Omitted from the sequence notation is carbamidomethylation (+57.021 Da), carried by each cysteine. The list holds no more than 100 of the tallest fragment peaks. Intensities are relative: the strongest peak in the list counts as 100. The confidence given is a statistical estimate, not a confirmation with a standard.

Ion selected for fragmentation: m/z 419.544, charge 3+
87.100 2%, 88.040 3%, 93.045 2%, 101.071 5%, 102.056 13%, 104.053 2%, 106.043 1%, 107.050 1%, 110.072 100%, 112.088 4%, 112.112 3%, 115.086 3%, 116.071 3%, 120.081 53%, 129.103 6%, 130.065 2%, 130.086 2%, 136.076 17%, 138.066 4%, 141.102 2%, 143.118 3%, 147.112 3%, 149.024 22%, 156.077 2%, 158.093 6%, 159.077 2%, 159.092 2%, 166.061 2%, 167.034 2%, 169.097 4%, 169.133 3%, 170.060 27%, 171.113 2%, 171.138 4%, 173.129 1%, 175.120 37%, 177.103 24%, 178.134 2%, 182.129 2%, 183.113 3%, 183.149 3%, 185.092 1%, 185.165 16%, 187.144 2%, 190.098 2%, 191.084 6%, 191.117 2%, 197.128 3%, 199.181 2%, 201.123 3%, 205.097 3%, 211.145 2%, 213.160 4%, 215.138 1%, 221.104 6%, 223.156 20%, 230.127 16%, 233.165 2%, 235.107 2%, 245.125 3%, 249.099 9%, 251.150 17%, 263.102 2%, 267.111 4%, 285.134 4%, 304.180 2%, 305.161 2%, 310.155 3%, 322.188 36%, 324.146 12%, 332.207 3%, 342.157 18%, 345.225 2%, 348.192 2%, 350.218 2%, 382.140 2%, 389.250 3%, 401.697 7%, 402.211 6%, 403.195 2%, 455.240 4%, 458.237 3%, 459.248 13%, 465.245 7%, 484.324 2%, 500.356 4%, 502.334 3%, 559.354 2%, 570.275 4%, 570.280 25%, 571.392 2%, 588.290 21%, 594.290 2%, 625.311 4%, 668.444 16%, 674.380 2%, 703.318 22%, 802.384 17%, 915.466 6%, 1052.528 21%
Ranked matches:
* GFHLVDEHFR: 99%
Mods: none
Chemical formula: C58H81N17O15
Calculated monoisotopic mass: 1255.6098 Da
Backbone bonds with an ion: 8 of 9
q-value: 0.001
Species: Streptomyces rimosus
Termini: one end was not made by the enzyme
Residues the ladder does not order: G1-F2
Peak assignments:
88.04 D immonium
102.06 E immonium
110.07 H immonium
112.09 R-NH3 immonium
120.08 F immonium
158.09 y1-NH3
175.12 y1
177.10 a2
185.17 internal-LV-CO
205.10 b2
213.16 internal-LV
223.16 internal-HL-CO
230.13 y3++
249.10 internal-EH-H2O
251.15 internal-HL
267.11 internal-EH
285.13 internal-FH
304.18 y2-H2O
305.16 y2-NH3
322.19 y2
324.15 b3-H2O
342.16 b3
350.22 internal-HLV
382.14 internal-DEH
401.70 y6++
455.24 b4
458.24 y7++
459.25 y3
465.25 internal-HLVD
570.28 y4-H2O
588.29 y4
703.32 y5
802.38 y6
915.47 y7
1052.53 y8

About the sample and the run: Source species: Streptomyces rimosus subsp. rimosus. Sample details: material: cells. The digesting enzyme was trypsin. Instrument for these spectra: Q Exactive HF. The software merged each recognised isotope cluster into one peak at charge 1.